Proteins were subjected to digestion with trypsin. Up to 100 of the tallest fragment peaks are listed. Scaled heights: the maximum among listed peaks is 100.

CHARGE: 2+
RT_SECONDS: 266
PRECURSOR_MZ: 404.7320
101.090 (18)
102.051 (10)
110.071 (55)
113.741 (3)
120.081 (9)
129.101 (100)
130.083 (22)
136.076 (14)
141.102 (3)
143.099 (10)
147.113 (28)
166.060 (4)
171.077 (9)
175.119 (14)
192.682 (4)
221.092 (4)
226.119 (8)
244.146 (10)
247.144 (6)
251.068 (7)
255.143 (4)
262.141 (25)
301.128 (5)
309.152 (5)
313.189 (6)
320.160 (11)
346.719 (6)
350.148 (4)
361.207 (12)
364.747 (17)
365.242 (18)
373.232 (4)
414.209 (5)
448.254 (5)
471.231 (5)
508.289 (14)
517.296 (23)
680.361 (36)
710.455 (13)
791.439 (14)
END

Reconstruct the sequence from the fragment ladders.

Precursor at m/z 404.7320 and 2+, hence neutral mass 807.449 Da.

The y ladder begins at 19.018 (water plus a proton) and is read from the C-terminus:
y1 147.113: +128.095 = K
y2 262.141: +115.028 = D
y3 361.207: +99.066 = V
y 517.296: +156.089 = a gap that fits R, or G + V (order open)
y 680.361: +163.065 = Y
Remainder from the last y ion to MH+: 128.10 = K

Together the steps give KY{156.089}VDK, with each open stretch written as its mass.

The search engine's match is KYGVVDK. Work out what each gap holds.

156.089: GV, 156.090 by calculation
Its calculated mass is 807.449 Da, and the precursor gives 807.449.

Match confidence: very strong, 99%
Annotation:
129.101  y1-H2O+
136.076  Y immonium
147.113  y1+
262.141  y2+
320.160  int YGV
361.207  y3+
448.254  b4+
517.296  y5+
680.361  y6+